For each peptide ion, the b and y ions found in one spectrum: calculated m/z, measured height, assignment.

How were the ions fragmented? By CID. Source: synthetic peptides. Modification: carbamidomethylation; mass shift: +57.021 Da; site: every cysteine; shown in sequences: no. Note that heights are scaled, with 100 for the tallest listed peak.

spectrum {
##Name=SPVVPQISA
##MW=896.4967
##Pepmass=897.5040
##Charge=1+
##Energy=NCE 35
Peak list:
284.160   1 "b(3)"; 290.171   1 "y(3)"; 383.229   3 "b(4)"; 418.230   1 "y(4)"; 480.282   1 "b(5)"; 515.282   100 "y(5)"; 608.340   4 "b(6)"; 614.351   10 "y(6)"; 713.419   1 "y(7)"; 721.424   42 "b(7)";
808.456   12 "b(8)"; 810.472   1 "y(8)"
}

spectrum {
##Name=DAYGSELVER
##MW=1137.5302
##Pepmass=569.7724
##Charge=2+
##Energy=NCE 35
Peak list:
175.119   3 "y(1)"; 187.071   3 "b(2)"; 304.162   18 "y(2)"; 323.182   1 "y(5) 2+"; 350.135   16 "b(3)"; 366.698   1 "y(6) 2+"; 395.209   1 "y(7) 2+"; 403.230   19 "y(3)"; 407.156   8 "b(4)"; 476.740   100 "y(8) 2+";
494.188   6 "b(5)"; 512.259   2 "y(9) 2+"; 516.314   14 "y(4)"; 623.231   6 "b(6)"; 645.357   14 "y(5)"; 732.389   15 "y(6)"; 736.315   11 "b(7)"; 789.410   66 "y(7)"; 835.383   13 "b(8)"; 952.473   18 "y(8)";
964.426   5 "b(9)"
}

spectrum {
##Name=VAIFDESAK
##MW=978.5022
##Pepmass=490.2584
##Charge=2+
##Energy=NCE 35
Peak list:
147.113   1 "y(1)"; 171.113   26 "b(2)"; 218.150   1 "y(2)"; 275.129   1 "y(5) 2+"; 284.197   17 "b(3)"; 305.182   2 "y(3)"; 405.206   65 "y(7) 2+"; 431.265   6 "b(4)"; 434.225   8 "y(4)"; 440.724   2 "y(8) 2+";
546.292   2 "b(5)"; 549.251   17 "y(5)"; 675.335   1 "b(6)"; 696.320   81 "y(6)"; 762.367   1 "b(7)"; 809.404   100 "y(7)"; 833.404   2 "b(8)"; 880.441   11 "y(8)"
}

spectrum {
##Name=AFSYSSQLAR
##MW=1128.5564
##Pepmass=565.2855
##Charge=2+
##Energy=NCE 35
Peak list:
175.119   6 "y(1)"; 219.113   21 "b(2)"; 246.156   16 "y(2)"; 306.145   14 "b(3)"; 331.185   1 "y(6) 2+"; 359.240   14 "y(3)"; 412.717   2 "y(7) 2+"; 456.233   16 "y(8) 2+"; 469.208   6 "b(4)"; 487.299   10 "y(4)";
529.767   8 "y(9) 2+"; 574.331   28 "y(5)"; 643.272   5 "b(6)"; 661.363   60 "y(6)"; 771.331   7 "b(7)"; 824.426   31 "y(7)"; 884.415   14 "b(8)"; 911.458   100 "y(8)"; 955.452   13 "b(9)"; 1058.526   1 "y(9)"
}

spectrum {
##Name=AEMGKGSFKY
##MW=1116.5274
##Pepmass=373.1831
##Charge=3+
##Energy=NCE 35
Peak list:
182.081   1 "y(1)"; 201.087   13 "b(2)"; 229.126   1 "y(3) 2+"; 259.126   1 "b(5) 2+"; 272.642   1 "y(4) 2+"; 301.153   1 "y(5) 2+"; 310.176   1 "y(2)"; 331.152   1 "b(7) 2+"; 332.127   1 "b(3)"; 365.200   1 "y(6) 2+";
389.149   1 "b(4)"; 393.711   9 "y(7) 2+"; 457.245   1 "y(3)"; 459.231   100 "y(8) 2+"; 468.734   1 "b(9) 2+"; 517.244   1 "b(5)"; 523.752   9 "y(9) 2+"; 544.277   1 "y(4)"; 574.265   1 "b(6)"; 601.298   1 "y(5)";
661.297   1 "b(7)"; 729.393   1 "y(6)"; 786.414   1 "y(7)"; 808.366   1 "b(8)"
}